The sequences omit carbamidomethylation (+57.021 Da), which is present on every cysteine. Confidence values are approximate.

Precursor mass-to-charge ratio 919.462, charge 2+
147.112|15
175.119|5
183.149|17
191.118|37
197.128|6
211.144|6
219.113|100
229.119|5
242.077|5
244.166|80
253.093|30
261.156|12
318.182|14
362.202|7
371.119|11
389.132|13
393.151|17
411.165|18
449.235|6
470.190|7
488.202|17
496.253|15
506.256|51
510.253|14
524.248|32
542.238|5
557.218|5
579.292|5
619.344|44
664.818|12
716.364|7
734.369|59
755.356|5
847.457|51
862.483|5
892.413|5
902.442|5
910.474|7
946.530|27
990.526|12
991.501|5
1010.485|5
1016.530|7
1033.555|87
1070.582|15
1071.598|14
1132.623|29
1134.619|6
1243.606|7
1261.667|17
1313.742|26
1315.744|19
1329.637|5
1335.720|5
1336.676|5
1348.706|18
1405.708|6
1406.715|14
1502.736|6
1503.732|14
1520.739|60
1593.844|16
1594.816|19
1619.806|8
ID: FAVN(deam)GSEVSVIDLGSTNK
Estimated probability: 95%
Calculated monoisotopic mass: 1836.9105 Da | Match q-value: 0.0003 | Measured neutral mass: 1836.909 Da | Order not fixed by the main ion series: F1-A2
Ions assigned: y1 +K (147.11), y2 +N (261.16), y3 +T (362.20), y4 +S (449.24), y5 +G (506.26), y6 +L (619.34), y7 +D (734.37), y8 +I (847.46), y9 +V (946.53), y10 +S (1033.56), y11 +V (1132.62), y12 +E (1261.67), y13 +S (1348.71), y14 +G (1405.71), y15 +N(deam) (1520.74), y16 +V (1619.81), b2 +FA (219.11), b3 +V (318.18), b9 (892.41), y7-H2O (716.36), y10-NH3 (1016.53), y15-H2O (1502.74), y15-NH3 (1503.73), a2 (191.12), p-H2O²⁺ (910.47), internal-EV (229.12), internal-N(deam)GSE (389.13)

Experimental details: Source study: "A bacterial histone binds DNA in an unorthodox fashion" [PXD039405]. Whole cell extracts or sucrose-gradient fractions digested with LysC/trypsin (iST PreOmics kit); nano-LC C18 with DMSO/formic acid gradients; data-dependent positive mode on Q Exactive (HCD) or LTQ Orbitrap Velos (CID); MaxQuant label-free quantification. Experimental condition: organism: Bdellovibrio bacteriovorus; material: cells; extract: whole cell extract; method: Q Exactive, HCD, 120 min gradient. The sample was digested using trypsin. Fragmentation type: HCD.